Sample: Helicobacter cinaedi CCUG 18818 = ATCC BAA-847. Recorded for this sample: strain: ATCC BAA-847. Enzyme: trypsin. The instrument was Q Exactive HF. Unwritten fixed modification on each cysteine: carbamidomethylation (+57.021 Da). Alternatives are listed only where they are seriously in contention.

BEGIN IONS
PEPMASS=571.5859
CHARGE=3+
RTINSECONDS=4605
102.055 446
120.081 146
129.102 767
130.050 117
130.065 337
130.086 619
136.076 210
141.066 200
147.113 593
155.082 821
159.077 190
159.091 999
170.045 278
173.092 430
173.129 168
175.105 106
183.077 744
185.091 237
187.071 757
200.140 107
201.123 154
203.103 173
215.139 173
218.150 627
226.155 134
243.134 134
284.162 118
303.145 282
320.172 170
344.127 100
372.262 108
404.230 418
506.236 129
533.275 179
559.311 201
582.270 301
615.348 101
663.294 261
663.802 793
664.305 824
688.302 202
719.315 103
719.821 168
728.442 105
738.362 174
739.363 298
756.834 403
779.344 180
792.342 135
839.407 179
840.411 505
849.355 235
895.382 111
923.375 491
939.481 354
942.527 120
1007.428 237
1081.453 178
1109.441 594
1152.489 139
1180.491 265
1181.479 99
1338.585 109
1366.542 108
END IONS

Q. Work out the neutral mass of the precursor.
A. It comes to 1711.736 Da, via (m/z − 1.00728) × 3.

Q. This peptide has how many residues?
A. It has 14 residues.

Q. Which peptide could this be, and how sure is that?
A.
* EAGEYRPMDMEWAK 0.99

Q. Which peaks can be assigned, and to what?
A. a1 (102.055), y1-18 (129.102), y1-17 (130.086), imm Y (136.076), y1 (147.113), int. GE-28 (159.077), imm W (159.091), a2 (173.092), b2-18 (183.077), int. GE (187.071), y2-18 (200.140), y2-17 (201.123), y2 (218.150), int. YR (320.172), int. PMD (344.127), y3 (404.230), int. GEYR (506.236), y4 (533.275), y9^2+ (582.270), y10^2+ (663.802), y5 (664.305), b6-18 (688.302), y11-18^2+ (719.315), y11-17^2+ (719.821), y12^2+ (756.834), y6 (779.344), y13^2+ (792.342), y8 (1007.428), a10 (1152.489), b10 (1180.491)

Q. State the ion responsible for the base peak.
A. m/z 159.091, ion imm W, the immonium ion of tryptophan.